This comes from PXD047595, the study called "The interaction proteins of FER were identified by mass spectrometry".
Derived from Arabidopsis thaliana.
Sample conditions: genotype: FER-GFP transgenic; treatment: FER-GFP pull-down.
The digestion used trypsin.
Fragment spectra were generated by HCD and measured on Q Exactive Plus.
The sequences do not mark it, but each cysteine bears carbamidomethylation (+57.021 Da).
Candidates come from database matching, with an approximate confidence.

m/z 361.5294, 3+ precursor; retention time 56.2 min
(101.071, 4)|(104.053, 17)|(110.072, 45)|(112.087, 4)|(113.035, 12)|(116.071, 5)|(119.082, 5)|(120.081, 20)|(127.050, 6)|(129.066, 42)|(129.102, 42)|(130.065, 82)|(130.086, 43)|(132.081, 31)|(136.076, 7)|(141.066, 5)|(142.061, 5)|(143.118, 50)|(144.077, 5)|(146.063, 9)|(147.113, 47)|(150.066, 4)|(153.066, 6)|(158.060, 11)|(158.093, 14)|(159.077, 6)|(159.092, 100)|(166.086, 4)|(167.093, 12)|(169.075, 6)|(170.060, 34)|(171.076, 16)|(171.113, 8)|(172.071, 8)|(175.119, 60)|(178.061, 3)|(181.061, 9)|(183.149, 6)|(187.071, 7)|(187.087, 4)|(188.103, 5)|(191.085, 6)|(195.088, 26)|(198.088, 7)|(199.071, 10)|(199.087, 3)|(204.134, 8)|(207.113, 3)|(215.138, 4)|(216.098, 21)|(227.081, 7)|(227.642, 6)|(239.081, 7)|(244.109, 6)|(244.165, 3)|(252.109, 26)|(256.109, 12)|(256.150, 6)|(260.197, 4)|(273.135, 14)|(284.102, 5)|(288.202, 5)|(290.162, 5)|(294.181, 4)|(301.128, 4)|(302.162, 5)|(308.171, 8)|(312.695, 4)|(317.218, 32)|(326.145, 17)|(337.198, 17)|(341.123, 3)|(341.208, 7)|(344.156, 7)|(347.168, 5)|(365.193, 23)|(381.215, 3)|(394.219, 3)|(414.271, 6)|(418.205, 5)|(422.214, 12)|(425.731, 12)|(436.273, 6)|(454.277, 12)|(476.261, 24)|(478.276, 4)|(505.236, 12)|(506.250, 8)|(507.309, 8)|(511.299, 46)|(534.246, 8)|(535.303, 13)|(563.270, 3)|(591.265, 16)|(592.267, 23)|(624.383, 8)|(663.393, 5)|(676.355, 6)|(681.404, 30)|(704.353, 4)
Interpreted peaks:
110.072	imm H
129.102	y1-H2O
130.086	y1-NH3
147.113	y1
159.092	imm W
188.103	a2
198.088	b2-H2O
199.071	b2-NH3
216.098	b2
227.642	y4²⁺
252.109	internal-GHG
256.150	y5²⁺
260.197	y2
308.171	internal-IGH
312.695	y6²⁺
317.218	y3
341.208	y7²⁺
365.193	internal-GIGH
425.731	y8-NH3²⁺
454.277	y4
511.299	y5
624.383	y6
681.404	y7
Candidate peptides:
- TNWGIGHGIK	near certain
PTMs: none
Formula: C49H75N15O13
Share of listed intensity explained: 39%
Bond coverage: 8 of 9
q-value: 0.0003
Stretches of unproven order: T1-N2